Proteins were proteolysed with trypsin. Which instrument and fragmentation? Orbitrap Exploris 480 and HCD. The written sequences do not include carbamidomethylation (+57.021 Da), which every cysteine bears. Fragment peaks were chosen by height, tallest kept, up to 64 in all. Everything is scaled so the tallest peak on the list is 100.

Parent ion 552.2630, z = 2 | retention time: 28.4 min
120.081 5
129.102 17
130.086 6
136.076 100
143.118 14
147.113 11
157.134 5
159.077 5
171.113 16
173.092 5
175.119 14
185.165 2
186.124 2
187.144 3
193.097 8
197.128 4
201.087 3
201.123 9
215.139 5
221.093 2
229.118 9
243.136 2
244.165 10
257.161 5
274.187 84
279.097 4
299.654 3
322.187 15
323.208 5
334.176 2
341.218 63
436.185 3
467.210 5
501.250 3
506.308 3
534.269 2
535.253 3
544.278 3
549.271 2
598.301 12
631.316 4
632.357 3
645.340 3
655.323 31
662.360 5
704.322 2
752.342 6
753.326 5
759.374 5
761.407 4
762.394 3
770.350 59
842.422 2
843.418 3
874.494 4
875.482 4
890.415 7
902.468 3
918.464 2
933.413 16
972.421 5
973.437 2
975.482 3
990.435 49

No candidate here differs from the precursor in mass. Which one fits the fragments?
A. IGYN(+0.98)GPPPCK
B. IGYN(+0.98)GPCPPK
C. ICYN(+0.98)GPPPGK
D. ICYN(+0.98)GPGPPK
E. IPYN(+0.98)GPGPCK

B; IGYN(+0.98)GPCPPK.

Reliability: 99%
Annotated peaks: 129.10 [y1-H2O] | 130.09 [y1-NH3] | 136.08 [Imm-Y] | 143.12 [a2] | 147.11 [y1] | 171.11 [b2] | 193.10 [int. GY-CO] | 221.09 [int. GY] | 244.17 [y2] | 279.10 [int. YN(+0.98)] | 299.65 [y5++] | 323.21 [y3-H2O] | 334.18 [b3] | 341.22 [y3] | 467.21 [y8++] | 501.25 [y4] | 598.30 [y5] | 655.32 [y6] | 753.33 [y7-NH3] | 770.35 [y7] | 933.41 [y8] | 990.44 [y9]